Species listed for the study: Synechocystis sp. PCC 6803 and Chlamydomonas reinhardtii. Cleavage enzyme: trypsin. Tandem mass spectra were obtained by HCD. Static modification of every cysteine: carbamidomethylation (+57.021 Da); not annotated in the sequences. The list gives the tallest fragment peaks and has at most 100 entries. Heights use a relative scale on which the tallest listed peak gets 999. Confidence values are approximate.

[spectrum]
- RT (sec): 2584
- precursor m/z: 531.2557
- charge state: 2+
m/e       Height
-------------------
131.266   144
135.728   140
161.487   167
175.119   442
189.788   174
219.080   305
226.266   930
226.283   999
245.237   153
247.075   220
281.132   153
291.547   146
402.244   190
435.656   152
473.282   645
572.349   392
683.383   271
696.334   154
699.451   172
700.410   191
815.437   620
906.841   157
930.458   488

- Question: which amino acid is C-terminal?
  Arginine, i.e. R.

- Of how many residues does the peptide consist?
  The peptide has 9 residues.

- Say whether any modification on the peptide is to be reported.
  No, nothing to report.

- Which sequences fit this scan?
    MDDQVANIR (confidence 99%)

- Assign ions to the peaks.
  473.28 [y4], 815.44 [y7], 930.46 [y8], 175.12 [y1], 572.35 [y5], 219.08 [a2], 683.38 [y6-NH3], 247.08 [b2], 700.41 [y6], 402.24 [y3]

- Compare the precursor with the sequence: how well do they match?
  We calculate m/z 531.2558, so the error is -0.3 ppm.

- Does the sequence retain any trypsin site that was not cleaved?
  No missed sites.

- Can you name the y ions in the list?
  y1, y3, y4, y5, y6, y7 and y8.